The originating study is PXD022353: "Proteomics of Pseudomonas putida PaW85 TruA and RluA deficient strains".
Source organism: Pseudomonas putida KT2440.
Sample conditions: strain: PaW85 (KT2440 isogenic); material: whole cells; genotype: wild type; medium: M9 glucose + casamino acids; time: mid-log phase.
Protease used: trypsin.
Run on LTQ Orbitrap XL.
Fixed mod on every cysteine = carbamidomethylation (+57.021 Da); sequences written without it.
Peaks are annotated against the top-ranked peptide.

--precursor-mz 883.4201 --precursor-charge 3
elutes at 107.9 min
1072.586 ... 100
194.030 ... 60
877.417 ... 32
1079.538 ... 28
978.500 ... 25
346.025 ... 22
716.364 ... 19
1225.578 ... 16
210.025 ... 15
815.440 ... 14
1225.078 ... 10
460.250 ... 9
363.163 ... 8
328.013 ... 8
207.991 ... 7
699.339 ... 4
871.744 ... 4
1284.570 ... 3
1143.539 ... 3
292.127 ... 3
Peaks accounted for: b3 363.163, y4 460.250, y12^2 699.339, y6 716.364, y7 815.440, precursor-H2O^3 877.417, y8 978.500, y9 1079.538, y20^2 1143.539, y21^2 1225.078, y21^2 13C 1225.578
First choice: QAYQYARPDGTGNFTYVQQGQQK, probability 90%
Modified residues: none | Mass error: -1.2 ppm | Intensity explained: 43% | Backbone bonds with an ion: 8 of 22 | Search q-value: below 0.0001 | Protein match: TonB-dependent ferric siderophore receptor (PP_1847, Q88LT1) | Species: Pseudomonas putida | Residues the ladder does not order: Q1-A2, Q4-T11, G12-F14, G20-K23